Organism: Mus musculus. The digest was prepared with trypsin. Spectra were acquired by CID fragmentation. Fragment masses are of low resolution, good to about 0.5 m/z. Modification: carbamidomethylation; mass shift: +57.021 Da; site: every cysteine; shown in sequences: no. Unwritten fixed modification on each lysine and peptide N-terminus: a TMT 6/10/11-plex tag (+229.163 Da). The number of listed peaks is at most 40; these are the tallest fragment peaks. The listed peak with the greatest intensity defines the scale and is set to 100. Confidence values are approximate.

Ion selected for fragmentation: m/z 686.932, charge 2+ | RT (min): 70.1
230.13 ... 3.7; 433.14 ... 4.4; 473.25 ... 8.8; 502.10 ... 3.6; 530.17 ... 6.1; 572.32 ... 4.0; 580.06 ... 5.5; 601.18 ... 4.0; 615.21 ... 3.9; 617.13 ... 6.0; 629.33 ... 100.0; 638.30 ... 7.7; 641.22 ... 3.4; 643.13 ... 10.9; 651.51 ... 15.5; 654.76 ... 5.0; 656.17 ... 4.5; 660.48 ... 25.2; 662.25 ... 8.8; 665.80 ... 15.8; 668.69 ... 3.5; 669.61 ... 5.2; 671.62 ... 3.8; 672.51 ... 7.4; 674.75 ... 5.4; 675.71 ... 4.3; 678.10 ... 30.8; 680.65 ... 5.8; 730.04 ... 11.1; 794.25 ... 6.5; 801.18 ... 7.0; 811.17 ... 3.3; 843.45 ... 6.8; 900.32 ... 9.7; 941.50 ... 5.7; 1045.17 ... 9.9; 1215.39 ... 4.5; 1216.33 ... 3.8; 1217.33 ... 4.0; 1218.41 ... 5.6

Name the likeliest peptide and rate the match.
SNVSIAVKP
Match probability: 0.99

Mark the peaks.
y2 at 473.25, a3 at 502.10, b3 at 530.17, y3 at 572.32, b4 at 617.13, b8++ at 629.33, y4 at 643.13, precursor-H2O++ at 678.10, b5 at 730.04, b6 at 801.18, y6 at 843.45, b7 at 900.32

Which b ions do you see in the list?
b3, b4, b5, b6, b7 and b8.

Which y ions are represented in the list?
y2, y3, y4 and y6.